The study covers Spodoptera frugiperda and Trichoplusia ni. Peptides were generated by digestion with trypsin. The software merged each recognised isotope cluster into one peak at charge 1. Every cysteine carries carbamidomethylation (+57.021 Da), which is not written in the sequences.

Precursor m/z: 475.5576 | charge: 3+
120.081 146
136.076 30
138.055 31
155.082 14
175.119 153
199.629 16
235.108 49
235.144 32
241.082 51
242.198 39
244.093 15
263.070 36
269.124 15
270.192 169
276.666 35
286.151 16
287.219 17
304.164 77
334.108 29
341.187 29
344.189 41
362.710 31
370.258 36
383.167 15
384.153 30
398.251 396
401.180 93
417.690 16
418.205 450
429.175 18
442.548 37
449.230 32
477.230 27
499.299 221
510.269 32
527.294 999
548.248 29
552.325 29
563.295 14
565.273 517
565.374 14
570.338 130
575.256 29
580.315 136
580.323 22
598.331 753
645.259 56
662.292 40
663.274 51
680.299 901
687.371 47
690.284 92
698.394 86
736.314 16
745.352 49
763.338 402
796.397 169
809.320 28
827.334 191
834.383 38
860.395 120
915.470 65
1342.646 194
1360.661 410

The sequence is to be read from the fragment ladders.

Precursor m/z 475.5576, charge 3+, neutral mass 1423.651 Da.

y fragments, read from the C-terminus, starting with one water and one proton (19.018):
y1 175.119: +156.101 = R
y2 304.164: +129.045 = E
y3 418.205: +114.041 = N
y4 565.273: +147.068 = F
y5 680.299: +115.026 = D
y6 827.334: +147.035 = M(+15.99)
Beyond the last y ion, up to the whole peptide (MH+): 597.32 = a gap that this step does not resolve

b-ion series, N-terminus onward, starting at 1.007 (a proton):
b2 270.192: +269.185 = a gap that fits L/I + R (order open)
b3 398.251: +128.059 = Q
b4 527.294: +129.043 = E
b5 598.331: +71.037 = A
b7 860.395: +262.064 = a gap that fits D + M(+15.99), or M + M (order open)

The steps fix <269.185>QEAM[Oxidation]DFNER, where a mass stands for residues that they leave open.

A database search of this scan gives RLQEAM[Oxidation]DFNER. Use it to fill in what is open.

RL accounts for the 269.185 gap (calc. 269.185).
Peptide mass: 1423.651 Da (calculated).

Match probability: 99%
What each peak is:
Imm-F: 120.081
y1: 175.119
b3++: 199.629
a2: 242.198
int. NE: 244.093
int. M[Oxidation]D: 263.070
b2: 270.192
y2-H2O: 286.151
y2: 304.164
int. AM[Oxidation]D: 334.108
a3: 370.258
b3: 398.251
y3-NH3: 401.180
y3: 418.205
a4: 499.299
b4-NH3: 510.269
b4: 527.294
y4-NH3: 548.248
y4: 565.273
a5: 570.338
b5-H2O: 580.323
b5: 598.331
y5-H2O: 662.292
y5-NH3: 663.274
y5: 680.299
y6-CH4SO: 763.338
b7-CH4SO: 796.397
y6-H2O: 809.320
y6: 827.334
b7: 860.395